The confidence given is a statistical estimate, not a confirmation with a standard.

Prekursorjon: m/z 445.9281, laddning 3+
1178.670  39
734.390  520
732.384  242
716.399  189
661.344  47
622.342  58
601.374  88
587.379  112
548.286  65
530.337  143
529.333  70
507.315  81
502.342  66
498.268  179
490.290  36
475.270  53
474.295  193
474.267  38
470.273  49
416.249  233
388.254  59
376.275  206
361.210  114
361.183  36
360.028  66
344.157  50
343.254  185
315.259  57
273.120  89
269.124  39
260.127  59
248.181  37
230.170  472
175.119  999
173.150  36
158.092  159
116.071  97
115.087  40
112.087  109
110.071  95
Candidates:
* [TMT6plex]-LM[Oxidation]DQNLK[TMT6plex] - probable, 90%
Modifications: a TMT 6/10/11-plex tag on the N-terminus, oxidation on M2 and a TMT 6/10/11-plex tag on K7
Formula: C52[13C]8H104N12[15N]2O17S
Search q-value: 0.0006
Neutral mass: 1334.762 Da
Ions assigned:
m/z 376.275: y1
m/z 343.254: b1
m/z 490.290: b2
m/z 315.259: a1
m/z 230.170: tag ion

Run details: The biological source of the sample is Homo sapiens. Recorded for this sample: material: esophageal biopsy; multiplexed: Barrett's esophagus, paired adjacent normal and non-Barrett's control biopsies. Proteolysis was carried out with trypsin. These spectra were measured on Q Exactive HF-X. The peak lists were processed by MaxQuant, which moves fragments of known charge to their 1+ m/z.